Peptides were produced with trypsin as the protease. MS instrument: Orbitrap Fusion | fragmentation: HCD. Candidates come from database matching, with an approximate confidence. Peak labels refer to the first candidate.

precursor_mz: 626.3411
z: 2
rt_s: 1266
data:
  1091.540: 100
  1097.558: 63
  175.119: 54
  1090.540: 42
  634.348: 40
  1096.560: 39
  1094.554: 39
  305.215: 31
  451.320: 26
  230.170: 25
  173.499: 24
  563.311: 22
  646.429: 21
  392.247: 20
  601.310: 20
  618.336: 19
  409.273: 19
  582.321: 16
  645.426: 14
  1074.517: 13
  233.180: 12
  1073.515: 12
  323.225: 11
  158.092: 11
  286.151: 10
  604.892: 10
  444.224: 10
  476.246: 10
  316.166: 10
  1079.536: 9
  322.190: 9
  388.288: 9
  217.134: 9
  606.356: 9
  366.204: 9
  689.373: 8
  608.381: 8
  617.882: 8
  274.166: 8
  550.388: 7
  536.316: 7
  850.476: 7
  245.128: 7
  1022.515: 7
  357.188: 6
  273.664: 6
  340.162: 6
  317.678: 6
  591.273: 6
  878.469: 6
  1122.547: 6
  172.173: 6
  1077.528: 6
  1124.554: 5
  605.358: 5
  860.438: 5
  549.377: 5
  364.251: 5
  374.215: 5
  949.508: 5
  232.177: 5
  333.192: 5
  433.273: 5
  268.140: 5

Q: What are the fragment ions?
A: y1 at 175.119, y3 at 374.215, y5 at 618.336, y6 at 689.373, y8 at 860.438, b1 at 392.247, b3 at 563.311, b4 at 634.348, b6 at 878.469, b7 at 949.508, y1-NH3 at 158.092, y2-NH3 at 286.151, y3-NH3 at 357.188, y5-NH3 at 601.310, a1 at 364.251, a4 at 606.356, a6 at 850.476, int. APF at 316.166, int. GNAP at 340.162, int. PFAQ at 444.224, tag ion at 305.215

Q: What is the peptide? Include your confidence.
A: [+304.2071]-SGNAPFAQR
Match confidence: near certain
Other candidates: nothing close

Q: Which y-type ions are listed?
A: y1, y3, y5, y6 and y8.

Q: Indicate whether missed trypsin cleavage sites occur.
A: No missed cleavages.

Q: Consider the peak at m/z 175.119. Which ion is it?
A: m/z 175.119 is identified as y1, representing the last residue (R), charge 1+.